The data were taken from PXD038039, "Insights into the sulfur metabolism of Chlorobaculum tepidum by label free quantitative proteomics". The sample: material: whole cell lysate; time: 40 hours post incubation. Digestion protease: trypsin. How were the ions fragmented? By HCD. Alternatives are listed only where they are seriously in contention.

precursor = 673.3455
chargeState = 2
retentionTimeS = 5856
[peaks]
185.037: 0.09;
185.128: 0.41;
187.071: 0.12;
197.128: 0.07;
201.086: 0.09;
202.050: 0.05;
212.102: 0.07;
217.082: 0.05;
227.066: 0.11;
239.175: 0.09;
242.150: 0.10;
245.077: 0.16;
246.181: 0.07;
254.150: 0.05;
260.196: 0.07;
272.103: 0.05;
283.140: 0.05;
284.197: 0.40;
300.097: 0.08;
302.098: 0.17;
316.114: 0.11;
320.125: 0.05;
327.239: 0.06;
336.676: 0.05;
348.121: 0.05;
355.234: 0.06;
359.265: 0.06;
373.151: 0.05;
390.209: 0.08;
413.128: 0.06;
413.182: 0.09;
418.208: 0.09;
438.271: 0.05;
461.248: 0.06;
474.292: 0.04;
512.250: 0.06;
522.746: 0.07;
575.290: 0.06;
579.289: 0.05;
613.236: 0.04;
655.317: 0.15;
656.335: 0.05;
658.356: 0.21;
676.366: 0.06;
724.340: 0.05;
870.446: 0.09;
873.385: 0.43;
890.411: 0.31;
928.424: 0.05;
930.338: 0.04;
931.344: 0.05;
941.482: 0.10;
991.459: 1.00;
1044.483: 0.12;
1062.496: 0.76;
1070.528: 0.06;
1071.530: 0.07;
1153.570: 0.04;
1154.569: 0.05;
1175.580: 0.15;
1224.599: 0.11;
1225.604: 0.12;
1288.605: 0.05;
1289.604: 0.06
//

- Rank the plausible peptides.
  1. GLLATW[Dioxidation]PNASQR: 90%

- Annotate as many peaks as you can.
  185.128 int LA, 212.102 int PN, 283.140 int PNA, 284.197 b3, 320.125 int TW[Dioxidation], 327.239 a4, 336.676 y6^2, 355.234 b4, 390.209 y3, 438.271 b5-H2O, 461.248 y4, 522.746 y9-H2O^2, 575.290 y5, 579.289 y10-H2O^2, 655.317 y6-NH3, 656.335 b6-H2O, 873.385 y7-NH3, 890.411 y7, 991.459 y8, 1044.483 y9-H2O, 1062.496 y9, 1153.570 b11-H2O, 1154.569 b11-H2O iso1, 1175.580 y10

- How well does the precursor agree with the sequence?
  Expected m/z 673.3466; deviation -1.6 ppm.

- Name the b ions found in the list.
  b3 and b4.

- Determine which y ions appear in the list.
  y3, y4, y5, y6, y7, y8, y9 and y10.

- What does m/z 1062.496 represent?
  Ion y9 is the peak at m/z 1062.496: the last 9 residues (ATWPNASQR), charge 1+.